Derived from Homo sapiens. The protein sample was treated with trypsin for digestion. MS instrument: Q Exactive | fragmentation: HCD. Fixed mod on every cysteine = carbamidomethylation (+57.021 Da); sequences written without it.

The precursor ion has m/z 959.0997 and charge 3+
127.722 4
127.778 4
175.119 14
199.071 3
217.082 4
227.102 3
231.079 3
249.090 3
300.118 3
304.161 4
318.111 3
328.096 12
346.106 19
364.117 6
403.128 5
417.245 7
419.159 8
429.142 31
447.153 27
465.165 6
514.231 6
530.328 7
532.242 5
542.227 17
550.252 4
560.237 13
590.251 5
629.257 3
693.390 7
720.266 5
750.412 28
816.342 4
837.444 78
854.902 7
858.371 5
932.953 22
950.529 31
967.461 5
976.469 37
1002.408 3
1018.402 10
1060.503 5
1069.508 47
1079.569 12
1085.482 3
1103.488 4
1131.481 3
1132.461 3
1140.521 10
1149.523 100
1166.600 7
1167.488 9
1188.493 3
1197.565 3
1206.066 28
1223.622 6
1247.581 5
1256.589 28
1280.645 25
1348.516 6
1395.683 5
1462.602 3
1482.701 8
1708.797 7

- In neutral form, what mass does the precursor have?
  Mass (neutral) 2874.277 Da, computed as (m/z − 1.00728) × 3.

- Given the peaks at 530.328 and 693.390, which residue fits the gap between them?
  It works out to 163.062, which fits tyrosine (Y) (residue mass 163.063).

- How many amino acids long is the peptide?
  A total of 25 residues.

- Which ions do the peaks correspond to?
  - y1, 175.119
- y2, 304.161
- y3, 417.245
- y4, 530.328
- y5, 693.390
- y6, 750.412
- y7, 837.444
- y8, 950.529
- y9, 1079.569
- y10, 1166.600
- y11, 1223.622
- y12, 1280.645
- y13, 1395.683
- y14, 1482.701
- y16, 1708.797
- y16^2, 854.902
- y17^2, 932.953
- y18^2, 976.469
- y19^2, 1069.508
- y20^2, 1149.523
- y21^2, 1206.066
- y22^2, 1256.589
- b2, 217.082
- b3, 364.117
- b4, 465.165
- b9, 1167.488
- y18-H2O^2, 967.461
- y19-H2O^2, 1060.503
- y20-H2O^2, 1140.521
- y22-H2O^2, 1247.581
- b2-H2O, 199.071
- b3-CH4SO, 300.118
- b3-H2O, 346.106
- b4-H2O, 447.153
- b5-H2O, 560.237
- b6-H2O, 720.266
- b9-CH4SO, 1103.488
- b12-H2O, 1462.602
- int PE, 227.102
- int M(ox)T-H2O, 231.079
- int M(ox)T, 249.090
- int CWSR, 590.251

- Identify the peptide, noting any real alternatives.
  - ESM(ox)TLCWSRPESDGGSEISGYIIER - firm, 99%

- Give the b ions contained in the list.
  b2, b3, b4 and b9.

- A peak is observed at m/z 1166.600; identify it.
  The ion y10 accounts for m/z 1166.600: the last 10 residues (SEISGYIIER), charge 1+.